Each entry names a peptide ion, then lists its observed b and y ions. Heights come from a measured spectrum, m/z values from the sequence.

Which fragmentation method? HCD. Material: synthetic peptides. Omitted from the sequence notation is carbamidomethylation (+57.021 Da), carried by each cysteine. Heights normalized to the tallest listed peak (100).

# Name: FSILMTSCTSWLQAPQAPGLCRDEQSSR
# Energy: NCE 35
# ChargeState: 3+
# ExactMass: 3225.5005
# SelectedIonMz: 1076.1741
175.12 57.1 = y1+
235.11 64.1 = b2+
262.15 14.8 = y2+
348.19 53.7 = b3+
349.18 14.5 = y3+
477.24 38.3 = y4+
606.28 100.0 = y5+
652.80 46.5 = y11++
688.32 10.6 = y12++
721.31 21.9 = y6+
800.88 73.0 = y14++
836.40 72.2 = y15++
900.43 34.4 = y16++
956.97 46.0 = y17++
1050.01 26.8 = y18++
1093.52 23.8 = y19++
1144.05 33.1 = y20++
1224.06 19.3 = y21++
1267.58 45.6 = y22++
1304.60 14.6 = y11+
1318.10 52.7 = y23++
1375.64 15.7 = y12+
1375.64 15.7 = b24++
1383.62 28.2 = y24++
1440.17 19.5 = y25++
//

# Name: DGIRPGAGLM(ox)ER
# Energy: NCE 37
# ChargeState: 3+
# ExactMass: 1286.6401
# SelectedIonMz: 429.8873
173.06 12.5 = b2+
175.12 85.0 = y1+
270.15 3.2 = b5++
282.64 7.5 = y4++
304.16 41.9 = y2+
334.18 3.2 = b7++
423.71 5.0 = y8++
442.24 23.6 = b4+
451.20 100.0 = y3+
492.75 3.1 = b10++
501.76 21.2 = y9++
539.29 3.8 = b5+
558.30 27.9 = y10++
564.28 14.5 = y4+
586.81 8.8 = y11++
596.32 31.5 = b6+
621.30 27.1 = y5+
667.35 9.7 = b7+
692.34 3.5 = y6+
724.37 41.1 = b8+
749.36 9.5 = y7+
837.46 3.3 = b9+
846.41 9.2 = y8+
//

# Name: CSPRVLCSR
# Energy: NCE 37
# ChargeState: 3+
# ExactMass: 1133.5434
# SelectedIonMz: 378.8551
175.12 63.7 = y1+
248.07 11.2 = b2+
251.12 4.5 = b4++
262.15 26.4 = y2+
268.14 1.6 = y4++
395.72 15.6 = y6++
422.18 58.5 = y3+
444.25 100.0 = y7++
487.76 36.4 = y8++
501.22 6.7 = b4+
535.27 37.6 = y4+
600.29 3.7 = b5+
634.33 52.0 = y5+
713.38 5.6 = b6+
//

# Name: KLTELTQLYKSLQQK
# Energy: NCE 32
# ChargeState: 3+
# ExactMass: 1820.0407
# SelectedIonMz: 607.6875
147.11 21.1 = y1+
242.19 16.0 = b2+
275.17 16.8 = y2+
343.23 3.8 = b3+
343.71 2.6 = b6++
366.22 7.7 = y6++
403.23 9.3 = y3+
447.76 9.9 = y7++
472.28 5.4 = b4+
504.30 8.0 = y8++
516.31 6.9 = y4+
568.33 9.9 = y9++
585.36 15.4 = b5+
603.35 51.8 = y5+
618.85 20.1 = y10++
653.37 6.6 = b11++
675.39 23.8 = y11++
686.41 14.0 = b6+
709.92 3.6 = b12++
731.44 46.9 = y6+
739.91 17.1 = y12++
773.95 6.0 = b13++
790.44 100.0 = y13++
814.47 26.5 = b7+
837.97 7.9 = b14++
846.98 53.7 = y14++
894.50 46.3 = y7+
927.55 19.4 = b8+
1007.59 20.6 = y8+
1090.61 14.9 = b9+
1135.65 8.4 = y9+
1236.69 12.7 = y10+
1305.74 3.3 = b11+
1349.78 2.3 = y11+
//

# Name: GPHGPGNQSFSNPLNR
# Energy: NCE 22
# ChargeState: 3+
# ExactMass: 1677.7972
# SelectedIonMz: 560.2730
155.08 0.9 = b2+
250.15 23.5 = y4++
289.16 5.8 = y2+
292.14 3.3 = b3+
307.17 8.4 = y5++
309.14 1.4 = b7++
349.16 1.7 = b4+
350.69 7.4 = y6++
373.17 20.2 = b8++
402.25 5.3 = y3+
416.69 32.9 = b9++
424.22 14.5 = y7++
490.22 26.5 = b10++
499.30 100.0 = y4+
503.24 6.4 = b6+
531.77 4.7 = y9++
533.74 17.2 = b11++
590.76 27.7 = b12++
613.34 36.7 = y5+
617.28 7.2 = b7+
639.29 1.3 = b13++
665.83 1.5 = y12++
694.34 4.5 = y13++
695.83 1.6 = b14++
700.37 76.3 = y6+
745.34 7.2 = b8+
752.85 1.4 = b15++
832.37 11.5 = b9+
847.44 34.2 = y7+
934.47 18.7 = y8+
979.44 6.5 = b10+
1066.47 2.2 = b11+
1180.51 2.9 = b12+
//

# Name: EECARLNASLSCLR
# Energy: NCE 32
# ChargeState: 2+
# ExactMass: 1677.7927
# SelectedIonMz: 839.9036
175.12 58.1 = y1+
419.12 5.8 = b3+
535.27 7.6 = y4+
630.85 6.6 = y11++
646.26 16.3 = b5+
648.35 6.4 = y5+
710.86 100.0 = y12++
735.38 28.7 = y6+
775.38 81.6 = y13++
806.42 17.5 = y7+
920.46 40.1 = y8+
944.43 7.9 = b8+
1031.46 5.4 = b9+
1033.55 45.1 = y9+
1144.54 15.2 = b10+
1231.57 7.9 = b11+
1504.69 8.9 = b13+
//

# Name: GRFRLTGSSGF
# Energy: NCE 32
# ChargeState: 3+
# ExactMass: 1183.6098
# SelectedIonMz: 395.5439
166.09 100.0 = y1+
214.13 3.5 = b2+
223.11 20.4 = y2+
259.15 7.0 = b4++
315.70 2.1 = b5++
366.22 2.3 = b6++
394.73 10.2 = b7++
438.25 17.3 = b8++
481.76 42.8 = b9++
510.27 92.9 = b10++
875.48 1.7 = b8+
//

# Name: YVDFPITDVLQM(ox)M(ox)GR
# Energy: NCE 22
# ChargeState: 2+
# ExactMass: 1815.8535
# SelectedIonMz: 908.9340
175.12 1.0 = y1+
232.14 4.4 = y2+
263.14 12.4 = b2+
378.17 38.5 = b3+
379.18 9.1 = y3+
525.23 39.3 = b4+
526.21 14.3 = y4+
622.29 6.5 = b5+
646.82 61.9 = y11++
654.27 21.0 = y5+
720.35 37.6 = y12++
735.37 13.4 = b6+
767.35 16.9 = y6+
777.87 26.9 = y13++
827.40 2.4 = y14++
836.42 7.5 = b7+
866.42 9.8 = y7+
951.45 6.5 = b8+
981.45 17.1 = y8+
1050.51 9.5 = b9+
1082.50 26.0 = y9+
1163.60 7.6 = b10+
1195.58 7.7 = y10+
1291.66 4.8 = b11+
1292.63 100.0 = y11+
1438.69 0.9 = b12+
1439.70 5.2 = y12+
1554.73 5.8 = y13+
1585.73 0.8 = b13+
//

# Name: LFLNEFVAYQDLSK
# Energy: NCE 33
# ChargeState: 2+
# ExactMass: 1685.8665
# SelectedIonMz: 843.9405
147.11 20.3 = y1+
234.14 20.1 = y2+
261.16 100.0 = b2+
347.23 17.0 = y3+
374.24 5.7 = b3+
462.26 25.5 = y4+
590.31 18.8 = y5+
600.30 29.4 = y10++
617.33 10.6 = b5+
713.86 6.5 = y12++
753.38 33.3 = y6+
787.40 12.7 = y13++
824.41 67.9 = y7+
923.48 38.2 = y8+
1070.55 37.8 = y9+
1199.59 15.6 = y10+
1313.64 18.8 = y11+
1426.72 29.4 = y12+
//